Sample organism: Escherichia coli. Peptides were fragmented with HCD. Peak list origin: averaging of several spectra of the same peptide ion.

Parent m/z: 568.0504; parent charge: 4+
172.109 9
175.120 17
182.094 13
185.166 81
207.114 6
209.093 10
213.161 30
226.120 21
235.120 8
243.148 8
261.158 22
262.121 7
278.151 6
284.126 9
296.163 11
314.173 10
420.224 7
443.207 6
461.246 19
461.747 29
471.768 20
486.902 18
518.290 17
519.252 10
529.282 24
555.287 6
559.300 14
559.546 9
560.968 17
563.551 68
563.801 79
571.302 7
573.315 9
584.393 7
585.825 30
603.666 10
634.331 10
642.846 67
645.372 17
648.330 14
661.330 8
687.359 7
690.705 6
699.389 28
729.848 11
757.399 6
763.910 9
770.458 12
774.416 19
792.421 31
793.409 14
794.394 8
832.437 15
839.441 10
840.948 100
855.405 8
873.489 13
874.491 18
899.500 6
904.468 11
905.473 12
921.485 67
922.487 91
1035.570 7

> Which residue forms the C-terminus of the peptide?
Arginine (R).

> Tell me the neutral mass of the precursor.
Result 2268.172 Da; calc: (m/z − 1.00728) × 4.

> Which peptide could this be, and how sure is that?
QAFNKPGELNIDRVNAQQAR, probability 99%

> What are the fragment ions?
172.109  a2
175.120  y1
182.094  b2-H2O
243.148  int(NK)
262.121  int(FN)
284.126  int(PGE)
443.207  b4-H2O
471.768  y8²⁺
529.282  y9²⁺
560.968  y15³⁺
563.551  p-H2O⁴⁺
563.801  p-NH3⁴⁺
571.302  b5-H2O
573.315  y5
585.825  y10²⁺
603.666  y16³⁺
634.331  y11-NH3²⁺
642.846  y11²⁺
687.359  y6
690.705  y18³⁺
699.389  y12²⁺
763.910  y13²⁺
792.421  y14²⁺
832.437  y15-NH3²⁺
840.948  y15²⁺
855.405  b8-NH3

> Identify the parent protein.
DNA topoisomerase 1 (topA, P06612), residues 149 to 168.

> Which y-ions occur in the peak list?
y1, y5, y6, y8, y9, y10, y11, y12, y13, y14, y15, y16 and y18.